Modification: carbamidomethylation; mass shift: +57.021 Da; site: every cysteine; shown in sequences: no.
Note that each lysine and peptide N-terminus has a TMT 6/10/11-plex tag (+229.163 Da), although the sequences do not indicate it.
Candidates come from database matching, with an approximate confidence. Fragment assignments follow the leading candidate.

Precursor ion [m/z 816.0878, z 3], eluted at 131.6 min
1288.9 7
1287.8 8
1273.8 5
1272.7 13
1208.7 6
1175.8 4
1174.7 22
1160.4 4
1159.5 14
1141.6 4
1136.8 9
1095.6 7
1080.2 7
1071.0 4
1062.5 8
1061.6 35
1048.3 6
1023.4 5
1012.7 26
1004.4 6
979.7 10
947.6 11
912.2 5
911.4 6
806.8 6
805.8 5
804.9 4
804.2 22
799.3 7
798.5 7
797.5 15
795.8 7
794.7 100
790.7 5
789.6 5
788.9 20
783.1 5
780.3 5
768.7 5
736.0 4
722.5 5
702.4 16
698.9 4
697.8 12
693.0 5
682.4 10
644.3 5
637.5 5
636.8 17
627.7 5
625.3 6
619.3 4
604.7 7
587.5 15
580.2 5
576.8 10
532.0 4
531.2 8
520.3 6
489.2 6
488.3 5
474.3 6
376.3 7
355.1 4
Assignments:
mz,ion
488.3,y4
682.4,y6
797.5,y7
1012.7,y9
1159.5,y10
1272.7,y11
636.8,y11^2+
587.5,b3
702.4,b4
947.6,b6
1061.6,b8
1174.7,b9
1287.8,b10
768.7,b12^2+
1080.2,b18^2+
1136.8,b19^2+
1141.6,y10-18
1062.5,b8 isotope
1160.4,y10 isotope
1175.8,b9 isotope
1273.8,y11 isotope
1288.9,b10 isotope
Likeliest peptide: MLIDNMGGILM[+15.9949]TNDGHSILR (99%)
PTMs: oxidation on M11
Precursor mass error: +1.4 ppm
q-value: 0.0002
Measured neutral mass: 2445.242 Da

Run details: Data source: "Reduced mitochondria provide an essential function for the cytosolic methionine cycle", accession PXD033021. Biological source: Paratrimastix pyriformis. The sample: material: cells; tmt channels: differential centrifugation subcellular fractions (LOPIT). For digestion, trypsin was used. MS/MS on Orbitrap Fusion, fragmentation by CID. Fragment tolerance: 0.5 m/z.